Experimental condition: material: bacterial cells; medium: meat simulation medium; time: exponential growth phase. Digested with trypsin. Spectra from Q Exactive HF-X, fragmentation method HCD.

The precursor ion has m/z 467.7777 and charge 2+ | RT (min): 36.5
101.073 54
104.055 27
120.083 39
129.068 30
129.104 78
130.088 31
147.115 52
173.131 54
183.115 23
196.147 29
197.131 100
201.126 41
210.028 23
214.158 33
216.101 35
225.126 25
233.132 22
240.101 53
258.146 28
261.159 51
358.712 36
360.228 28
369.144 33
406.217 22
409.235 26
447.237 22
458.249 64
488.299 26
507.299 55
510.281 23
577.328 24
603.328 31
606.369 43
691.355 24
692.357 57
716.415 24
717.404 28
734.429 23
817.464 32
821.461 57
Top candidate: LSQVFVNK (99%)
Chemical formula: C43H71N11O12
Monoisotopic mass: 933.5284 Da
Matched intensity: 44%
Bonds covered: 7 of 7
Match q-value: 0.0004
Order not shown by the fragments: none
Identified fragments:
ion	m/z
immonium Q	101.073
immonium F	120.083
y1-H2O	129.104
y1-NH3	130.088
y1	147.115
a2	173.131
b2-H2O	183.115
b2	201.126
y2	261.159
y3	360.228
y4	507.299
y5	606.369
y6-NH3	717.404
y6	734.429
y7	821.461
Probably co-isolated: NEELVTLDGQKR, 3+, precursor 467.92. Ions: y4 488.299, y5 603.328, y6 716.415, y7 817.464